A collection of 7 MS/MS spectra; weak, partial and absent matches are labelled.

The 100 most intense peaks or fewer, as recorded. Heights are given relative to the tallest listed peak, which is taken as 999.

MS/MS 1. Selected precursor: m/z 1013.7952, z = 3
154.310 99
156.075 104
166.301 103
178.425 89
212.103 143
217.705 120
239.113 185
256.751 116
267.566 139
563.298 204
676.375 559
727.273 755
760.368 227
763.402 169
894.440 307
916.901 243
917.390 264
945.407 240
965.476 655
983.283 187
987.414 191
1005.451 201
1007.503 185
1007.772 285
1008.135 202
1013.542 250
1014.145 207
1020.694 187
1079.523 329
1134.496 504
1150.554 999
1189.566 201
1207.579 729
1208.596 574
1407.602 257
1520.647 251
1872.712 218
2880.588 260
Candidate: HTGPGILSMANAGPNTNGSQFFIC[+305.0682]TAK
P(correct): 85%
Competing matches: none
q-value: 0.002
Protein's organism: Homo sapiens
Fragment annotation:
ion	m/z
y4	727.273
y6	987.414
y7	1134.496
y11	1520.647
y14^2	916.901
y15^2	945.407
b2	239.113
b6	563.298
b7	676.375
b8	763.402
b9	894.440
b10	965.476
b11	1079.523
b12	1150.554
b13	1207.579
b16^2	760.368
b13-18	1189.566
precursor-18^3	1007.772
precursor-17^3	1008.135
internal PN	212.103

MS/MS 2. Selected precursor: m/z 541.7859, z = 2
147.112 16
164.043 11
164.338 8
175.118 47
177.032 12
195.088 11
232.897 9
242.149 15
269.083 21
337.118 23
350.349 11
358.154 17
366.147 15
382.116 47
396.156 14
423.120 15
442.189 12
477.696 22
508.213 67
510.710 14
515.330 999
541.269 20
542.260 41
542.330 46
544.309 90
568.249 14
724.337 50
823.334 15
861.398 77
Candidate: no reliable match

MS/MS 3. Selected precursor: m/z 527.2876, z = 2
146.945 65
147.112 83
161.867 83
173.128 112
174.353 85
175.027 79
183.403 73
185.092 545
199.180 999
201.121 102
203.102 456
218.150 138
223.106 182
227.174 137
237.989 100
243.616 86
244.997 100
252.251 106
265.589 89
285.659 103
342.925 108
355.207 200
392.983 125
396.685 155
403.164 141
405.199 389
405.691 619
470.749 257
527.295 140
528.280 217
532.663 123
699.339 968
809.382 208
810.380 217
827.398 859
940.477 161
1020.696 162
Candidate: LLQTQDHAK
P(correct): 99%
Competing matches: none
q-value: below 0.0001
Protein's organism: Homo sapiens
Fragment annotation:
ion	m/z
y1	147.112
y2	218.150
y3	355.207
y6	699.339
y7	827.398
y8	940.477
b2	227.174
y2-17	201.121
y7-18	809.382
y7-18^2	405.199
y7-17^2	405.691
a2	199.180
y7-18 M+1	810.380

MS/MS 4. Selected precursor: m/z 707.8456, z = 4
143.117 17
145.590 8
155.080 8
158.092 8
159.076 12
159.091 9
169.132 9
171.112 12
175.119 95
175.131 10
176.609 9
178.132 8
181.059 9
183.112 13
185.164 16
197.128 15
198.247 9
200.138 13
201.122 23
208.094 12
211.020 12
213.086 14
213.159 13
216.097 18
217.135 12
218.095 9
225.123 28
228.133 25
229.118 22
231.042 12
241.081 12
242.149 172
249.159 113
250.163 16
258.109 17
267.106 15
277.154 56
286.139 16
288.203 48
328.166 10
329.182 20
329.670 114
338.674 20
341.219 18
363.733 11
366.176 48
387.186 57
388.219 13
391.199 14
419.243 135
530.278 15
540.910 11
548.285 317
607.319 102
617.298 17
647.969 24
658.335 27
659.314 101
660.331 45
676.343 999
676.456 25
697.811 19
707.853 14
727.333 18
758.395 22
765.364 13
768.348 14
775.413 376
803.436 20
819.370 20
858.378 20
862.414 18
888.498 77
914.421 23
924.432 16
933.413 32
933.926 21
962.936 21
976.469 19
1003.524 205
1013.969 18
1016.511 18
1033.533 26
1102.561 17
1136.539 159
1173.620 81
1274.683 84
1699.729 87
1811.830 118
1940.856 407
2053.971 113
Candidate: LQVEHPVTEC[+305.0682]ITGLDLVQEMIR
P(correct): 60%
Competing matches: none
Fragment annotation:
ion	m/z
y1	175.119
y2	288.203
y3	419.243
y4	548.285
y5	676.343
y5^2	338.674
y6	775.413
y7	888.498
y8	1003.524
y10	1173.620
y11	1274.683
y14^2	962.936
b2	242.149
b3	341.219
b5	607.319
b7	803.436
b9	1033.533
b15	1940.856
b16	2053.971
y1-17	158.092
y4-18	530.278
y5-18	658.335
y5-17	659.314
y5-18^2	329.670
y6-17	758.395
b2-17	225.123
b9-17	1016.511
b12-18^2	819.370
internal GL-28	143.117
internal TG	159.076
internal PV-28	169.132
internal GL	171.112
internal VT-18	183.112
internal LV-28	185.164
internal PV	197.128
internal QV-28	200.138
internal VT	201.122
internal LV	213.159
internal QV	228.133
internal VE	229.118
internal QE	258.109
internal EH	267.106
internal GLD	286.139
internal VEH	366.176
internal TGLD	387.186

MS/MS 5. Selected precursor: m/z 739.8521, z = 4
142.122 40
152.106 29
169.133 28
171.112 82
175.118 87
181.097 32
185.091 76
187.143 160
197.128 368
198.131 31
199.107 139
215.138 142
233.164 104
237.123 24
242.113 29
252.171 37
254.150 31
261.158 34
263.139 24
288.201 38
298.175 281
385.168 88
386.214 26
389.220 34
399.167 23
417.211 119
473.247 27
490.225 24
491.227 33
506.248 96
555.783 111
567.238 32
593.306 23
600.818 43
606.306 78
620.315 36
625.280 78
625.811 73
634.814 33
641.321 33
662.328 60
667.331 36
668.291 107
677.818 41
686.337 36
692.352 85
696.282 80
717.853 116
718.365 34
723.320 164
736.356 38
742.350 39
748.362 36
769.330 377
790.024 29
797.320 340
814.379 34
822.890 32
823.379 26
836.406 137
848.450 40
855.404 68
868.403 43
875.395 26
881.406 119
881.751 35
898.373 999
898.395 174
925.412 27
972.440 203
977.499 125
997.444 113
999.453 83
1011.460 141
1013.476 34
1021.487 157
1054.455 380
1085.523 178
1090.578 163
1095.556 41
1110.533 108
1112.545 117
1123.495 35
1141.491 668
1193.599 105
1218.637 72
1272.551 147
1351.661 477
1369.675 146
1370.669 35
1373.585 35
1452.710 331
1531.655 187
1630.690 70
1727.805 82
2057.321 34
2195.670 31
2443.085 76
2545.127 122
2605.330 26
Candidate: LTTPTYGDLNHLVSATMSGVTTC[+305.0682]LR
P(correct): 90%
Competing matches: none
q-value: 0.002
Fragment annotation:
ion	m/z
y1	175.118
y2	288.201
y3	696.282
y4	797.320
y4^2	399.167
y5	898.373
y6	997.444
y7	1054.455
y8	1141.491
y9	1272.551
y10	1373.585
y12	1531.655
y13	1630.690
y20	2443.085
b2	215.138
y6-18^2	490.225
y8-18	1123.495
b2-18	197.128
b3-18	298.175
b14-17^2	748.362
b20-17^2	1021.487
a2	187.143
internal TP-28	171.112
internal TP-18	181.097
internal TP	199.107
b2-18 M+1	198.131

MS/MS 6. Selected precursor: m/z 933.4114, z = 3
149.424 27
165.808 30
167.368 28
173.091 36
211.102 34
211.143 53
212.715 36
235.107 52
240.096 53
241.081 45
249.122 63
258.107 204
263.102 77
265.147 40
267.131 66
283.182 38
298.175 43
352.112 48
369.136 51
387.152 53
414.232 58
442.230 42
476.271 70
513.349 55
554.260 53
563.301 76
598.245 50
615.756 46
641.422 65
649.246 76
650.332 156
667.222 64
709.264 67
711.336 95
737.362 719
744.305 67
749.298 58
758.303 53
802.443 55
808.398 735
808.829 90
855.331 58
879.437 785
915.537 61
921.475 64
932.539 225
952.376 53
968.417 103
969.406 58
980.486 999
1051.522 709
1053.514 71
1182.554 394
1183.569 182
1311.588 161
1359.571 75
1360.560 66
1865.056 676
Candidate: LC[+305.0682]YVALDFEQEMATAASSSSLEK
P(correct): 85%
Competing matches: none
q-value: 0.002
Fragment annotation:
ion	m/z
y4	476.271
y5	563.301
y6	650.332
y7	737.362
y8	808.398
y9	879.437
y10	980.486
y11	1051.522
y12	1182.554
y13	1311.588
b5	855.331
b6	968.417
y14-18^2	711.336
b3-18	667.222
internal AT	173.091
internal DF-28	235.107
internal EQ-18	240.096
internal EQ	258.107
internal DF	263.102
internal EQE-18	369.136
internal EQE	387.152

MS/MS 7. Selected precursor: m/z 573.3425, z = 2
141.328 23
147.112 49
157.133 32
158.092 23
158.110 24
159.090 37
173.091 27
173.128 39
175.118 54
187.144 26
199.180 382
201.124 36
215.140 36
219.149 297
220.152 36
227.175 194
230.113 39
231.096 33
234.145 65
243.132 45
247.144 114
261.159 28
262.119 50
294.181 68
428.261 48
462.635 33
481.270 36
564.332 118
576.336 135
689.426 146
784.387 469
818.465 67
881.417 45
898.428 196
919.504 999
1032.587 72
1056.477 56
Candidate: ILTELTQLSK
P(correct): 99%
Competing matches: none
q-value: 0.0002
Protein's organism: Homo sapiens
Fragment annotation:
ion	m/z
y1	147.112
y2	234.145
y5	576.336
y6	689.426
y7	818.465
y8	919.504
y9	1032.587
b2	227.175
a2	199.180
precursor-18^2	564.332
internal LS-28	173.128
internal LT-28	187.144
internal LS	201.124
internal LT	215.140
internal TQ	230.113
internal TE	231.096
internal EL	243.132

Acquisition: Material from Homo sapiens was analysed. The digesting enzyme was trypsin. These spectra were measured on Q Exactive. Fragments with a clear isotope pattern were recalculated as singly charged ions.